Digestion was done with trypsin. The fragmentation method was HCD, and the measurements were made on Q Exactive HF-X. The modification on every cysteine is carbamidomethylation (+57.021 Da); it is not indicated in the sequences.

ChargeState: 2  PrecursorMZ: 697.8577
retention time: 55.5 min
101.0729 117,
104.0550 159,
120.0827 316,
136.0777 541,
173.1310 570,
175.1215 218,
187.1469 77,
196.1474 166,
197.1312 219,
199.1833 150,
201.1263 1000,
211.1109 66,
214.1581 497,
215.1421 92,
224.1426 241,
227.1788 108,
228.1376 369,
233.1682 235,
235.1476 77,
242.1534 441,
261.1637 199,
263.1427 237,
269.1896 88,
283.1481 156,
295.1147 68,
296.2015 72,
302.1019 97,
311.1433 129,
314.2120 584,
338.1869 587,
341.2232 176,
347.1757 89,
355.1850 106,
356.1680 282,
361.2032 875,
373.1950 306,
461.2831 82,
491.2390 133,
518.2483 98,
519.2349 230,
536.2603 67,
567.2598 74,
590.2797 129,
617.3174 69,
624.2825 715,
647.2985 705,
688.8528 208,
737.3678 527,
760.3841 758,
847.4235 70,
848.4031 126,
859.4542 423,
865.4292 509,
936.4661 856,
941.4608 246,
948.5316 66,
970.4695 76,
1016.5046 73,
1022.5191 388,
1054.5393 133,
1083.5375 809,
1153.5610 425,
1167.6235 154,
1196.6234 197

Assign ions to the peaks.
101.0729 a1+, 104.0550 M immonium, 136.0777 Y immonium, 175.1215 y1+, 214.1581 a2+, 224.1426 b2-H2O+, 228.1376 internal LGG, 235.1476 internal YV-CO, 242.1534 b2+, 263.1427 internal YV, 295.1147 internal MY, 355.1850 b3-H2O+, 356.1680 b3-NH3+, 361.2032 y2+, 373.1950 b3+, 518.2483 b4-H2O+, 519.2349 b4-NH3+, 536.2603 b4+, 590.2797 y5+, 617.3174 b5-H2O+, 647.2985 y6+, 688.8528 parent-H2O++, 760.3841 y7+, 859.4542 y8+, 1016.5046 b10-H2O+, 1022.5191 y9+, 1153.5610 y10+

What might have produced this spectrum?
- QLMYVLGGGDWR	very strong

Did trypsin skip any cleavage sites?
Zero.

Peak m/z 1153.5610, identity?
That peak, m/z 1153.5610, is y10+: the last 10 residues (MYVLGGGDWR), charge 1+.

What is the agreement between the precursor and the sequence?
Theory gives m/z 697.8479; the error is then +14.0 ppm.

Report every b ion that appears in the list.
b2, b3 and b4.